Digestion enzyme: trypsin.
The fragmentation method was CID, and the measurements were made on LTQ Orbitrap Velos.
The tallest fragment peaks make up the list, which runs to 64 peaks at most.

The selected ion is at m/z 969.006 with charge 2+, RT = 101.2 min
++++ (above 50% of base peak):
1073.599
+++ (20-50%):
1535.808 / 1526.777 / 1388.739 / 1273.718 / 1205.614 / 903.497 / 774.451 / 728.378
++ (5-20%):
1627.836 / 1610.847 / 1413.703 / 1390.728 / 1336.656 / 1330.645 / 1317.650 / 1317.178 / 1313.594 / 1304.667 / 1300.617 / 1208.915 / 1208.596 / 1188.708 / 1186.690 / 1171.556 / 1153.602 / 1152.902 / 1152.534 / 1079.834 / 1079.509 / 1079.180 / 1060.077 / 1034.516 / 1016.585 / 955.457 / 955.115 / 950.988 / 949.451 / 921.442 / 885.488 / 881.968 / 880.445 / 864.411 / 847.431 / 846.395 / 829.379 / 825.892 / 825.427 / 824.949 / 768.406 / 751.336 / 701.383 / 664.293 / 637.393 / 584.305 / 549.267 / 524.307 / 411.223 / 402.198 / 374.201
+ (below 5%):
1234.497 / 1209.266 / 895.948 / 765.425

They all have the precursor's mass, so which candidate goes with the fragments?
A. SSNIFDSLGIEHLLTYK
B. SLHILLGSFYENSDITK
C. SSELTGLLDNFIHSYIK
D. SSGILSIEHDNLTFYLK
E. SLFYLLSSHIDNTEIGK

Candidate A. In terms of matched b and y ions, the counts are 25 for A, 1 for B, 2 for C, 2 for D and 1 for E.

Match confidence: almost certain
Fragment ions:
* 411.22 = y3+
* 524.31 = y4+
* 637.39 = y5+
* 774.45 = y6+
* 903.50 = y7+
* 1016.59 = y8+
* 1073.60 = y9+
* 1186.69 = y10+
* 1273.72 = y11+
* 1388.74 = y12+
* 1535.81 = y13+
* 768.41 = y13++
* 824.95 = y14++
* 881.97 = y15++
* 402.20 = b4+
* 549.27 = b5+
* 664.29 = b6+
* 864.41 = b8+
* 921.44 = b9+
* 1034.52 = b10+
* 1300.62 = b12+
* 1413.70 = b13+
* 1526.78 = b14+
* 1627.84 = b15+
* 895.95 = b16++
* 885.49 = y7-H2O+
* 846.40 = b8-H2O+
* 374.20 = a4+